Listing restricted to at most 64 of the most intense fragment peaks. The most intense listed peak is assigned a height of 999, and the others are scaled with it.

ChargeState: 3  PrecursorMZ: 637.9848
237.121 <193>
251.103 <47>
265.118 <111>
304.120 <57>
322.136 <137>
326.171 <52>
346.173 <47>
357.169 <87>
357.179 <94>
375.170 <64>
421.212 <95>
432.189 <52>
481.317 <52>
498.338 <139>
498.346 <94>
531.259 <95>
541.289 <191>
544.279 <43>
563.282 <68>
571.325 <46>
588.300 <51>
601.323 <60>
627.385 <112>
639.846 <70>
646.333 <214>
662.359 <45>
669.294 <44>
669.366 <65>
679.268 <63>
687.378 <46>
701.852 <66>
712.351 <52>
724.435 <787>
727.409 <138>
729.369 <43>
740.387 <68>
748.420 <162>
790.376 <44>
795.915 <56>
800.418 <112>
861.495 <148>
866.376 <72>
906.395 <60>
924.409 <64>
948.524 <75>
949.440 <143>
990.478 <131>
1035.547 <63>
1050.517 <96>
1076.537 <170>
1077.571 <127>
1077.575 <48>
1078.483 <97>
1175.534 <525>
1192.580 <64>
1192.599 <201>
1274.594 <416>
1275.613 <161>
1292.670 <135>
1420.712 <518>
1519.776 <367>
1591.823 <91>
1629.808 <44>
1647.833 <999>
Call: TYGAVEVDESHPEPLIR
Assignment confidence: almost certain, 99%
Modified residues: none | Chemical formula: C84H130N22O29 | Monoisotopic mass: 1910.9374 Da | Mass error: -2.5 ppm | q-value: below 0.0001 | Protein match: Protease HtpX homolog (htpX, B8H051) | Position in protein: 55-71 | Organism: Caulobacter vibrioides
Annotation:
* 237.121 = a2
* 265.118 = b2
* 322.136 = b3
* 357.179 = internal GAVE
* 375.170 = b4-H2O
* 481.317 = y4-NH3
* 498.338 = y4
* 627.385 = y5
* 646.333 = y11++
* 701.852 = y12-H2O++
* 724.435 = y6
* 795.915 = y14++
* 861.495 = y7
* 948.524 = y8
* 1077.571 = y9
* 1192.599 = y10
* 1420.712 = y12
* 1519.776 = y13
* 1629.808 = y15-H2O
* 1647.833 = y15

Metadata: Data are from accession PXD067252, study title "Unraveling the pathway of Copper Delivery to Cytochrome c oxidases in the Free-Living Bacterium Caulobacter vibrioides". This sample is of Caulobacter vibrioides NA1000 origin. Recorded for this sample: strain: NA1000; material: whole cells. The digesting enzyme was trypsin. The measurements were made on timsTOF Pro.